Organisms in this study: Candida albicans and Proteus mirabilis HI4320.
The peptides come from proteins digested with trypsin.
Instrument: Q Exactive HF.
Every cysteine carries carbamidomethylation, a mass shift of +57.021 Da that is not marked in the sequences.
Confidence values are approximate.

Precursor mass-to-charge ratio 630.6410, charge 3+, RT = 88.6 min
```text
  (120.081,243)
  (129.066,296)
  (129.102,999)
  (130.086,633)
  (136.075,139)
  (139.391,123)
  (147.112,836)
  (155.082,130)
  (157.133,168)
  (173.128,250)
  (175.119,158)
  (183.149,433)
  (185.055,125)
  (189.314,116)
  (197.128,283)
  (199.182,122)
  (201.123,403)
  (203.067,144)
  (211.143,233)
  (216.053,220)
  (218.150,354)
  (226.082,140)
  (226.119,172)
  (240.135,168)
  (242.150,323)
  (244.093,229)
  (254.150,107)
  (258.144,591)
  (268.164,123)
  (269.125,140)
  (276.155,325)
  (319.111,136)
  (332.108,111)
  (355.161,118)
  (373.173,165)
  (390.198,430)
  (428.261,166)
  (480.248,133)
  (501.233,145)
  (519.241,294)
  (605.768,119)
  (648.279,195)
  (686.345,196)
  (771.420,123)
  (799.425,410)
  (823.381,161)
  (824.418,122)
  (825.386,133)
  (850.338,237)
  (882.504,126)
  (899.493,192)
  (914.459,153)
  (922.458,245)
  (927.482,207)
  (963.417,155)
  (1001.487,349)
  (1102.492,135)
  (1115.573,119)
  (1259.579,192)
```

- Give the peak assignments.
  147.112: y1 +K; 276.155: y2 +E; 390.198: y3 +N; 519.241: y4 +E; 648.279: y5 +E; 850.338: y7 +SD; 963.417: y8 +L; 129.066: b2 +GA; 242.150: b3 +L; 927.482: b9; 686.345: b13++; 129.102: y1-H2O; 130.086: y1-NH3; 258.144: y2-H2O; 373.173: y3-NH3; 501.233: y4-H2O; 899.493: a9; 332.108: int(SDE); 428.261: int(SALR)

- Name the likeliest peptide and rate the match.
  {"GALSALREELSDEENEK": "99%"}

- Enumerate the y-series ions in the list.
  y1, y2, y3, y4, y5, y7 and y8.

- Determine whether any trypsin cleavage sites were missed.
  Cleavage did not occur after R7; the total is 1.

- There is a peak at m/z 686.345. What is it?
  The ion b13++ gives the peak at m/z 686.345; it corresponds to the first 13 residues (GALSALREELSDE), charge 2+.